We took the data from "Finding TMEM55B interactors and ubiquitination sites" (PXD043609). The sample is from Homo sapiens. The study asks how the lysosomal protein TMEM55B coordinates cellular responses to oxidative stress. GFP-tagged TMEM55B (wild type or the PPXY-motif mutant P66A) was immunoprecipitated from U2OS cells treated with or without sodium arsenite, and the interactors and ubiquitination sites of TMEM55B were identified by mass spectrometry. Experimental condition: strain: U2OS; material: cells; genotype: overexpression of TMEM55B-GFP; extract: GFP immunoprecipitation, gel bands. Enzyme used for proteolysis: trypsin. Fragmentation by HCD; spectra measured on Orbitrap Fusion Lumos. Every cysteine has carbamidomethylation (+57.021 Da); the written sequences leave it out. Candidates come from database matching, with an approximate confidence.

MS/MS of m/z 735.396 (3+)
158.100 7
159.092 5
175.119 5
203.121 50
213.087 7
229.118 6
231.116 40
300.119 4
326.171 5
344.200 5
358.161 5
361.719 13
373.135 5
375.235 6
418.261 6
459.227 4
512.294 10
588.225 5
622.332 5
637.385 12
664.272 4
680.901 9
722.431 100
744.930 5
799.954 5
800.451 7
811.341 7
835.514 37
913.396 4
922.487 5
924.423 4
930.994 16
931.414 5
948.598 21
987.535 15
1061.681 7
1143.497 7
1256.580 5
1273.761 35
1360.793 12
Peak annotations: y1+ +R (175.12) | y3+ +SL (375.24) | y4+ +H (512.29) | y6+ +PI (722.43) | y6++ (361.72) | y7+ +L (835.51) | y7++ (418.26) | y8+ +I (948.60) | y9+ +I (1061.68) | y11+ +PD (1273.76) | y11++ (637.39) | y12+ +S (1360.79) | y12++ (680.90) | y13++ +Q (744.93) | y16++ +DEQ (930.99) | y17++ +I (987.54) | b2+ +MV (231.12) | b3+ +I (344.20) | b4+ +D (459.23) | b8+ (931.41) | b10+ +PD (1143.50) | b11+ +I (1256.58) | y14-H2O++ (799.95) | y14-NH3++ (800.45) | y16-NH3++ (922.49) | a2+ (203.12) | int(PD) (213.09) | int(ID) (229.12) | int(SPD) (300.12) | int(PDI) (326.17) | int(IDE) (358.16) | int(DEQ) (373.14)
Proposed sequence: MVIDEQQSPDIILPIHSLR
Chance of being right: 99%
Also possible: none found
Modified residues: none
Protein: Low-density lipoprotein receptor-related protein 6 (LRP6, O75581)
Residues: 947-965
Protein's organism: Homo sapiens
Stretches of unproven order: M1-V2, E5-Q6, P9-D10, P14-I15, S17-L18